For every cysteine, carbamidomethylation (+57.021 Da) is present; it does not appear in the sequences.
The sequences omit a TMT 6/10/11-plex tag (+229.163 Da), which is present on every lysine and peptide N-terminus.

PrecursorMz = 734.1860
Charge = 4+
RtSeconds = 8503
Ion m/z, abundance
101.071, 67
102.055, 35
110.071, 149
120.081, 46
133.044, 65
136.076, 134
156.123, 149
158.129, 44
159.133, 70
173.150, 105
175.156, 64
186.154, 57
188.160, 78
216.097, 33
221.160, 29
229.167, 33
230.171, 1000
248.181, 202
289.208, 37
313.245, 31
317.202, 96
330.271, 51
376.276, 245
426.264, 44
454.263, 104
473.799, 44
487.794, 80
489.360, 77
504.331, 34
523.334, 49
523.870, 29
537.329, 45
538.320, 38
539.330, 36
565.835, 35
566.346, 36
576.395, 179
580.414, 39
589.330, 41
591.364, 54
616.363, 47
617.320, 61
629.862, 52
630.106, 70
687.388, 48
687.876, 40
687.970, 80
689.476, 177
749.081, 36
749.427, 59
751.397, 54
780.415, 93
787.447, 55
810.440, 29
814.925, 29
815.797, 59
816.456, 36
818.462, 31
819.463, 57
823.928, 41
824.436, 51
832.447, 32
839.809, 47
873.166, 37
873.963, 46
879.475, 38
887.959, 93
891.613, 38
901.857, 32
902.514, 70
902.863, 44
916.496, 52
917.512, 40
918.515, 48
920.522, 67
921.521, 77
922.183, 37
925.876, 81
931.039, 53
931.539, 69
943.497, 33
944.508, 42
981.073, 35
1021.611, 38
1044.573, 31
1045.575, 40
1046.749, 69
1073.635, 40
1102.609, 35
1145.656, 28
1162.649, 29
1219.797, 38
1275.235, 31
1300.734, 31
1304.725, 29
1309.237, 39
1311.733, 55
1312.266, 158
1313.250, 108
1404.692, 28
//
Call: SHYKVGENADSQIKLSIK
Conf.: 99%
Mods: only the fixed ones
Formula: C120[13C]16H225N29[15N]4O37
Precursor mass error: -0.3 ppm
Intensity explained: 51%
Bonds covered: 15 of 17
Residues whose order the peaks leave open: E7-N8, A9-D10
Fragment matches: {"y1": 376.276, "y2": 489.360, "y3": 576.395, "y4": 689.476, "y5": 1046.749, "y5²⁺": 523.870, "y6²⁺": 580.414, "y8²⁺": 687.970, "y13²⁺": 931.039, "y17³⁺": 873.166, "b1": 317.202, "b2": 454.263, "b3": 617.320, "b4²⁺": 487.794, "b5": 1073.635, "b5²⁺": 537.329, "b6²⁺": 565.835, "b8²⁺": 687.388, "b10²⁺": 780.415, "b11²⁺": 823.928, "b12²⁺": 887.959, "b13²⁺": 944.508, "b14³⁺": 749.081, "b16³⁺": 815.797, "y17-NH3²⁺": 1300.734, "b11-H2O²⁺": 814.925, "a1": 289.208, "a2": 426.264, "a3": 589.330, "imm(Q)": 101.071, "imm(E)": 102.055, "imm(H)": 110.071, "imm(Y)": 136.076, "whole tag": 230.171, "b11²⁺ 13C": 824.436, "y13²⁺ 13C": 931.539}

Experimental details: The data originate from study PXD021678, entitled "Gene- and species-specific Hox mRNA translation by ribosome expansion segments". Source organism: Mus musculus. Peptides were generated by digestion with trypsin. Acquisition details: instrument LTQ Orbitrap Elite, fragmentation HCD.